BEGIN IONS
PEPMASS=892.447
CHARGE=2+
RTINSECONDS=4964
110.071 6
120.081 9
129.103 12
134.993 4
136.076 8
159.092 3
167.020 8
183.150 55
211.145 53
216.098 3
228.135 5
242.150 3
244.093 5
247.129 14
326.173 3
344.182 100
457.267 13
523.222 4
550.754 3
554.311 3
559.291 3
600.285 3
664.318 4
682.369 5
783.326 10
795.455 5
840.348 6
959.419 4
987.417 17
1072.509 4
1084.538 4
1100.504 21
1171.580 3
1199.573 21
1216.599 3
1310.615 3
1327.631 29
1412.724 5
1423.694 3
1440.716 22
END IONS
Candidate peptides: {"NEDSTVHGFLVQLPLD": "99%"}
Chemical formula: C79H122N20O27 | Theoretical neutral mass: 1782.8788 Da | Explained intensity: 87% | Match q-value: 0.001 | Protein: C-1-tetrahydrofolate synthase, cytoplasmic (MTHFD1, P11586) | Position in protein: 89-104 | Taxon: Homo sapiens | Stretches of unproven order: N1-E2, D3-H7, L15-D16
Peak labels: imm H 110.071; imm F 120.081; internal-LP-CO 183.150; internal-LP 211.145; a(2) 216.098; internal-VQ 228.135; internal-QL 242.150; b(2) 244.093; y(2) 247.129; y(3)-H2O 326.173; y(3) 344.182; y(4) 457.267; b(10) 2+ 550.754; b(11) 2+ 600.285; b(12) 2+ 664.318; b(7) 783.326; b(8) 840.348; a(9) 959.419; b(9) 987.417; a(10) 1072.509; b(10) 1100.504; a(11) 1171.580; b(11) 1199.573; b(12) 1327.631; a(13) 1412.724; b(13)-NH3 1423.694; b(13) 1440.716

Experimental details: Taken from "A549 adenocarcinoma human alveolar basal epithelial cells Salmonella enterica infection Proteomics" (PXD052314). The study's record names Escherichia coli and Homo sapiens. The study asks whether proteasome-derived peptides act as antimicrobial defense peptides and how proteasome composition changes during bacterial infection. A549 lung epithelial cells were infected with Salmonella enterica for 1 or 4 hours in triplicate and analysed by whole-cell shotgun proteomics, peptidomics of proteasome-derived peptides (MAPP) and proteasome pull-down proteomics. Sample conditions: strain: A549; material: cells. Enzyme field: none; sample not digested. Recorded with HCD fragmentation (instrument: Orbitrap Exploris 480).